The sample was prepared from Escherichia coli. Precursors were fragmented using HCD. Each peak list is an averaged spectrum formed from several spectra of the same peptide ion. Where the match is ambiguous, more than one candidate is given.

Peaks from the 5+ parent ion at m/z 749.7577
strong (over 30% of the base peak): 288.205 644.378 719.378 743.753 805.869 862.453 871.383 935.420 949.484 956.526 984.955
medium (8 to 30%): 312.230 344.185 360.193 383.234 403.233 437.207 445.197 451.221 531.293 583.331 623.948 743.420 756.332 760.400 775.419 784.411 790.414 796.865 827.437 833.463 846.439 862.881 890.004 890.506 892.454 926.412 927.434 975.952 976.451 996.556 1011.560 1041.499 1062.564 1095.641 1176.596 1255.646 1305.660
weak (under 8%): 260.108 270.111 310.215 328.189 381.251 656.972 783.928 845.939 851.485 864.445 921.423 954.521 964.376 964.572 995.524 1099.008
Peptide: EGHHTSAEDLRDYVMQVIDATAENISSMLQDIR (0.99)
Share of listed intensity explained: 53%
Protein's organism: Escherichia coli
Order not fixed by the main ion series: E1-D9, L10-Y13, A20-A22, E23-N24, I32-R33
Assigned peaks: 949.484 -> y8, 935.420 -> b16²⁺, 805.869 -> b14²⁺, 862.453 -> y7, 984.955 -> b17²⁺, 288.205 -> y2, 644.378 -> y5, 871.383 -> b15²⁺, 531.293 -> y4, 775.419 -> y6, 926.412 -> b16-H2O²⁺, 756.332 -> b13²⁺, 1062.564 -> y9, 976.451 -> b17-H2O²⁺ M+1, 796.865 -> b14-H2O²⁺, 403.233 -> y3, 1041.499 -> b18²⁺, 623.948 -> b16³⁺, 862.881 -> b15-NH3²⁺, 975.952 -> b17-H2O²⁺, 1305.660 -> y11, 1099.008 -> b19²⁺, 656.972 -> b17³⁺, 964.376 -> b9, 328.189 -> internal VID, 260.108 -> internal MQ